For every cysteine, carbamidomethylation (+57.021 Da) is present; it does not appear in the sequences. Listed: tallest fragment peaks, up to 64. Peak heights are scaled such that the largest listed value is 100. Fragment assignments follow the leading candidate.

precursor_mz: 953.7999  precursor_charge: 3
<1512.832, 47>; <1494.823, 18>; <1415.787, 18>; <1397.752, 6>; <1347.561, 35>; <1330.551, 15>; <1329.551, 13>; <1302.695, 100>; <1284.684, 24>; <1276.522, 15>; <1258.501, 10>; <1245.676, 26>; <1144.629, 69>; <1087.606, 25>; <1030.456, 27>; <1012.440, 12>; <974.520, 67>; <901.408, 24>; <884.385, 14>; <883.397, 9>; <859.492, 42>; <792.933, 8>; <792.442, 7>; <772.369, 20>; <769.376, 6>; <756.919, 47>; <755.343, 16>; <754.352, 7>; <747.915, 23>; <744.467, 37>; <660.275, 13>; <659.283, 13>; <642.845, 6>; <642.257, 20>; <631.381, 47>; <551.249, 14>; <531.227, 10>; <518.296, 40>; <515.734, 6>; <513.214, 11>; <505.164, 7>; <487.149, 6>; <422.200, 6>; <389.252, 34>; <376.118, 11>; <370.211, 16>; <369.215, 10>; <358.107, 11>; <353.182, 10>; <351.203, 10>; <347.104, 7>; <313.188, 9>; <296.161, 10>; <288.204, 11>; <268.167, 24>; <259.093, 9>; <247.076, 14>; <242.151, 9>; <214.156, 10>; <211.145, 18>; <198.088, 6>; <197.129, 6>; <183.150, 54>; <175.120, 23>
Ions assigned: 175.120 y1; 288.204 y2; 389.252 y3; 518.296 y4; 631.381 y5; 744.467 y6; 859.492 y7; 974.520 y8; 1087.606 y9; 1144.629 y10; 1245.676 y11; 1302.695 y12; 1415.787 y13; 1512.832 y14; 756.919 y14^2; 792.442 y15^2; 242.151 b2; 313.188 b3; 370.211 b4; 659.283 b6; 772.369 b7; 901.408 b8; 1030.456 b9; 1276.522 b11; 1347.561 b12; 1284.684 y12-H2O; 642.845 y12-H2O^2; 1494.823 y14-H2O; 747.915 y14-H2O^2; 296.161 b3-NH3; 353.182 b4-NH3; 513.214 b5-NH3; 642.257 b6-NH3; 754.352 b7-H2O; 755.343 b7-NH3; 883.397 b8-H2O; 884.385 b8-NH3; 1012.440 b9-H2O; 1329.551 b12-H2O; 214.156 a2; 183.150 internal PI-CO; 211.145 internal PI; 247.076 internal MD; 259.093 internal EQ[+0.9840]; 268.167 internal PIG; 347.104 internal GCE; 369.215 internal PIGT; 376.118 internal Q[+0.9840]MD; 505.164 internal EQ[+0.9840]MD; 1330.551 b12-H2O 13C
Putative peptide: QLAGCELEQ[+0.9840]MDAPIGTGLDDILETIR
Match confidence: very high
Runners-up: none
Modifications: deamidation on Q9; Molecular formula: C120H199N31O45S2; Mass error: +3.5 ppm; Matched intensity: 91%; Bonds covered: 22 of 25; Protein: Phakinin (BFSP2, Q13515); Species: Homo sapiens

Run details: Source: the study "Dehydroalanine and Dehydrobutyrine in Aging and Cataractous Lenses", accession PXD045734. Biological source: Homo sapiens. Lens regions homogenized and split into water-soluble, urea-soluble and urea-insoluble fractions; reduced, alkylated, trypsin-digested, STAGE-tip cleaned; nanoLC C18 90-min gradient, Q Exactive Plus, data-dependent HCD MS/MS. Conditions of this sample: material: lens fiber cells; extract: urea-insoluble fraction; lens region: outer nucleus. Peptides were generated by digestion with trypsin. Note that fragmentation was by HCD.